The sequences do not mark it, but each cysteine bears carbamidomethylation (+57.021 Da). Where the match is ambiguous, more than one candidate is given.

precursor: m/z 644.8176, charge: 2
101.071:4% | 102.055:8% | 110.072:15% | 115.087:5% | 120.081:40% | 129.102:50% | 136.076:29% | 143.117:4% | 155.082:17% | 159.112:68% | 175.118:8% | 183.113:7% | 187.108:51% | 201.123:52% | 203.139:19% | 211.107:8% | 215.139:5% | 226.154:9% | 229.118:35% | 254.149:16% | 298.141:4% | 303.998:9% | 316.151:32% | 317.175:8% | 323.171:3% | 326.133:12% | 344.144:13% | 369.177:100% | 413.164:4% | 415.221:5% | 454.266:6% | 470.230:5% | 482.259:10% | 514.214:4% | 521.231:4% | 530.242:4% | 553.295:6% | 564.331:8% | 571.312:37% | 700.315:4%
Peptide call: SVEVDSTPGVDLA 0.99
Mods: none; Molecular formula: C54H89N13O23; Matched intensity: 53%; Bonds covered: 6 of 12; Source protein: Keratin, type I cytoskeletal 19 (Krt19, P19001); Residues: 237-249; Precursor neutral mass: 1287.621 Da
What each peak is:
- 369.18: internal PGVD
- 159.11: a2
- 187.11: b2
- 571.31: y6
- 316.15: b3
- 203.14: y2
- 254.15: internal PGV
- 344.14: internal EVD
- 326.13: internal EVD-H2O
- 482.26: internal PGVDL
- 102.06: E immonium
- 553.30: y6-H2O
- 415.22: b4
- 530.24: b5
- 700.32: b7-H2O
- 298.14: b3-H2O

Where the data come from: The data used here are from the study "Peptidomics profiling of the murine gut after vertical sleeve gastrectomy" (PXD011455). Sample from Mus musculus. Recorded for this sample: extract: 80% acetonitrile supernatant, HLB solid phase extraction, reduced and alkylated peptides. Proteolytic digestion was not part of the sample preparation. The instrument used was Q Exactive.